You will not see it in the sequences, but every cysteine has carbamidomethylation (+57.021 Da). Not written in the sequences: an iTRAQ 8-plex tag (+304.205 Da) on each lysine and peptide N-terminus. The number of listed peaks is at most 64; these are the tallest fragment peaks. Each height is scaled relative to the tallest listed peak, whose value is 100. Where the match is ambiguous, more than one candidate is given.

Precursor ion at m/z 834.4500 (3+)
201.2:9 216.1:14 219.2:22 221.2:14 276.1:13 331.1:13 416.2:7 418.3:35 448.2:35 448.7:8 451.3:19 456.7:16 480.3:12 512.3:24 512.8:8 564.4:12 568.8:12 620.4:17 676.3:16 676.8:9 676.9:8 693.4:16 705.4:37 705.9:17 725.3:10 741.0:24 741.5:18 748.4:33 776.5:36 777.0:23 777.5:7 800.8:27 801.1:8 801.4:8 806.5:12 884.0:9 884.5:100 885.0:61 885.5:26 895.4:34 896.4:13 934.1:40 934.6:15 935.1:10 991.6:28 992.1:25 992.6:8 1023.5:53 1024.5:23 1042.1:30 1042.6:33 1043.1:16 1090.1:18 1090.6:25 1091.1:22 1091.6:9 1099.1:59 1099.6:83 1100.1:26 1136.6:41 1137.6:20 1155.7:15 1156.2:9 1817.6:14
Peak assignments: 451.3 (y1+ +K), 564.4 (y2+ +L), 748.4 (y4+ +LA), 725.3 (y7++ +TKS[+79.9663]), 992.1 (y12++), 801.4 (b5+), 934.1 (b11++), 884.5 (b6-H3PO4+), 568.8 (b8-H2O++), 885.0 (b11-H3PO4++)
Candidate: VDPNAT[+79.9663]ATKS[+79.9663]LALK - 50%; else VDPNATAT[+79.9663]KS[+79.9663]LALK - 25%; else VDPNAT[+79.9663]AT[+79.9663]KSLALK - 20%
Same sequence; the site is what is uncertain.

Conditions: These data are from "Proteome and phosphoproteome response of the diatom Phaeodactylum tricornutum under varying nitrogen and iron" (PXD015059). organism=Phaeodactylum tricornutum. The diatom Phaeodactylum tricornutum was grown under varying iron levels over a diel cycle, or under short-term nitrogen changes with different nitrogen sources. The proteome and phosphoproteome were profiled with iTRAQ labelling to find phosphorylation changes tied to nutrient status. The sample: material: cells; fraction: fraction 3. Instrument used: LTQ Orbitrap Velos. Fragment tolerance: 0.5 m/z.